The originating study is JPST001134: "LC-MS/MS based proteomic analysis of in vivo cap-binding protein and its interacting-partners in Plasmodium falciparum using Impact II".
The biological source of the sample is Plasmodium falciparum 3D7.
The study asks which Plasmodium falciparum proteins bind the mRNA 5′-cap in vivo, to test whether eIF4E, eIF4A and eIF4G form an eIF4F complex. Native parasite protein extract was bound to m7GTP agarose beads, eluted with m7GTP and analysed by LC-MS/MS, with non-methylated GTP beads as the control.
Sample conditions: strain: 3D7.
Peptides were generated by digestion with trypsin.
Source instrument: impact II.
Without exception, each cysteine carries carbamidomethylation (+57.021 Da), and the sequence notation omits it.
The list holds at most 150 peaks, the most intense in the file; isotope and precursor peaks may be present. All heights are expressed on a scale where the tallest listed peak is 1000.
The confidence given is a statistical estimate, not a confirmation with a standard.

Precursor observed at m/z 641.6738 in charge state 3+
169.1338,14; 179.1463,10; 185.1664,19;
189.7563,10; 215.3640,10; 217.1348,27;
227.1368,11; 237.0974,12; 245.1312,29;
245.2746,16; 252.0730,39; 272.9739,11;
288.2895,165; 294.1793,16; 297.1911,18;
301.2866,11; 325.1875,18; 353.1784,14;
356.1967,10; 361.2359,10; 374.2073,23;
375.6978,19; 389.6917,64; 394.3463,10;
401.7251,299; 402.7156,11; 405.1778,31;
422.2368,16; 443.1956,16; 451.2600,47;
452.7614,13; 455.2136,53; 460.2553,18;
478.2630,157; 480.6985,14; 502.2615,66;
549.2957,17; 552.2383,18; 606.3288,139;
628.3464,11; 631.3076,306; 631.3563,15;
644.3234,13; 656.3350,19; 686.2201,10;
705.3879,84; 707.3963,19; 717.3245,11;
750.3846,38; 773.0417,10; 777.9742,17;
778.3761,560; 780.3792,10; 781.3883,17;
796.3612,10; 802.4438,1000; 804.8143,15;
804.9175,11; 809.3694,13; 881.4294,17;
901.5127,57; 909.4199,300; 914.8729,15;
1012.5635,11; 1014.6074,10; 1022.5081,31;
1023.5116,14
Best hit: [Delta:H(2)C(2)]-LSFQEFMIVPVGAPSFK (0.90)
Calculated monoisotopic mass: 1922.0012 Da
Mass error: -0.8 ppm
Bond coverage: 13 of 16
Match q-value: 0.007
Protein: Enolase (ENO, Q8IJN7)
Residues the ladder does not order: L1-S2, P14-S15, F16-K17
Identified fragments: 294.18: y_2 +FK | 478.26: y_4 +PS | 549.30: y_5 +A | 606.33: y_6 +G | 705.39: y_7 +V | 802.44: y_8 +P | 401.73: y_8++ | 901.51: y_9 +V | 451.26: y_9++ | 1014.61: y_10 +I | 227.14: b_2 +[Delta:H(2)C(2)]-LS | 374.21: b_3 +F | 502.26: b_4 +Q | 631.31: b_5 +E | 778.38: b_6 +F | 909.42: b_7 +M | 1022.51: b_8 +I | 460.26: y_4-H2O | 356.20: b_3-H2O | 750.38: a_6 | 217.13: internal MI-CO | 245.13: internal MI | 325.19: internal PVGA | 405.18: internal FQE | 422.24: internal PVGAP | 1023.51: b_8 M+1